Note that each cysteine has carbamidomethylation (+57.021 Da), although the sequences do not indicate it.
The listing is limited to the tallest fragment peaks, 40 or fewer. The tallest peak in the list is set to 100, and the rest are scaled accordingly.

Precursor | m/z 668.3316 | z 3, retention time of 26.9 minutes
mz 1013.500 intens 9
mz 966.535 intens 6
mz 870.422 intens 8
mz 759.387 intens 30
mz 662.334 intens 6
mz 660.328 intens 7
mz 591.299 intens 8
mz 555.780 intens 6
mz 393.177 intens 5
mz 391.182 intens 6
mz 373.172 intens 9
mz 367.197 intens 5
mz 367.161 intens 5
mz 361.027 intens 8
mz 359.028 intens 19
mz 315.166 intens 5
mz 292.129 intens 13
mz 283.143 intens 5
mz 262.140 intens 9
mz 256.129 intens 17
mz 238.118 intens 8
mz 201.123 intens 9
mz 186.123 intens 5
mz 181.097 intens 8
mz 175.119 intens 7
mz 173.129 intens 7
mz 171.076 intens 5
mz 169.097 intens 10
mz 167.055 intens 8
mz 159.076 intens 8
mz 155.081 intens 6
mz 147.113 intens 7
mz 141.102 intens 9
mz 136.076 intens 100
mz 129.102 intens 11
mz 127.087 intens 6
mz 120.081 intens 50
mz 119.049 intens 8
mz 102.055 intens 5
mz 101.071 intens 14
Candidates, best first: {"LSNVTGYAFYQPASIEDK": "good"}
Modified residues: none | Monoisotopic mass: 2001.9684 Da | Error: +2.3 ppm | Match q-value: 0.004
Identified fragments:
mz 1013.500 intens 9 "?"
mz 966.535 intens 6 "?"
mz 870.422 intens 8 "y8-17"
mz 759.387 intens 30 "y7"
mz 662.334 intens 6 "y6"
mz 660.328 intens 7 "?"
mz 591.299 intens 8 "y5"
mz 555.780 intens 6 "?"
mz 393.177 intens 5 "internal TGYA"
mz 391.182 intens 6 "y3"
mz 373.172 intens 9 "y3-18"
mz 367.197 intens 5 "?"
mz 367.161 intens 5 "?"
mz 361.027 intens 8 "?"
mz 359.028 intens 19 "?"
mz 315.166 intens 5 "b3"
mz 292.129 intens 13 "internal YQ"
mz 283.143 intens 5 "?"
mz 262.140 intens 9 "y2"
mz 256.129 intens 17 "internal PAS"
mz 238.118 intens 8 "internal PAS-18"
mz 201.123 intens 9 "b2"
mz 186.123 intens 5 "?"
mz 181.097 intens 8 "?"
mz 175.119 intens 7 "?"
mz 173.129 intens 7 "a2"
mz 171.076 intens 5 "?"
mz 169.097 intens 10 "internal PA"
mz 167.055 intens 8 "?"
mz 159.076 intens 8 "internal TG"
mz 155.081 intens 6 "?"
mz 147.113 intens 7 "y1"
mz 141.102 intens 9 "internal PA-28"
mz 136.076 intens 100 "immonium Y"
mz 129.102 intens 11 "y1-18"
mz 127.087 intens 6 "?"
mz 120.081 intens 50 "immonium F"
mz 119.049 intens 8 "?"
mz 102.055 intens 5 "immonium E"
mz 101.071 intens 14 "immonium Q"

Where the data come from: Proteolysis was carried out with trypsin. Instrument = Q Exactive.